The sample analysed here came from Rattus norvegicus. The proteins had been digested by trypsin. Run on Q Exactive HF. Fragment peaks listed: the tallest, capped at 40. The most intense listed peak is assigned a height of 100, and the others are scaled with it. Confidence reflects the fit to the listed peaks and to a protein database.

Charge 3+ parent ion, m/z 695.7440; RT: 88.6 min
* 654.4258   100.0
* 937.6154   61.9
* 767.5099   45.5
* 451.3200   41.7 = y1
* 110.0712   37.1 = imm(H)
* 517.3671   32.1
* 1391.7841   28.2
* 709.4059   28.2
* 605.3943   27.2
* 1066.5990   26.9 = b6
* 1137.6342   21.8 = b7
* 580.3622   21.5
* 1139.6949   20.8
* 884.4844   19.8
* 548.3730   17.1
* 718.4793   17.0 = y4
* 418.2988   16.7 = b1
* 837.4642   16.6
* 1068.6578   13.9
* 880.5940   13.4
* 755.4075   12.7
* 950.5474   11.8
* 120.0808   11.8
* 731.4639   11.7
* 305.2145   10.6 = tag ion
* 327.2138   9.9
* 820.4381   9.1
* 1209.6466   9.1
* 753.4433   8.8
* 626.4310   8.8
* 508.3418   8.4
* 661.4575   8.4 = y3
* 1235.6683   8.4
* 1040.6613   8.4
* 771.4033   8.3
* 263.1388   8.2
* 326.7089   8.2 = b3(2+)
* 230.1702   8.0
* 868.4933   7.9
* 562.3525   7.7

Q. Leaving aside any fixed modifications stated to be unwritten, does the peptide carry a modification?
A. Yes. To report: a TMTpro tag on the N-terminus and a TMTpro tag on K13.

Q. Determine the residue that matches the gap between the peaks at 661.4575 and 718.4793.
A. Here the gap is 57.0218, a match for glycine (G) with its residue mass of 57.0215.

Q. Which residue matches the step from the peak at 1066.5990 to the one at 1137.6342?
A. The spacing of 71.0352 matches alanine (A), whose residue mass is 71.0371.

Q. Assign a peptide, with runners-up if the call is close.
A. [+304.2071]-LPHLWDAMVGPLK[+304.2071], 98%

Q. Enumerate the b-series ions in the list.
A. b1, b3, b6 and b7.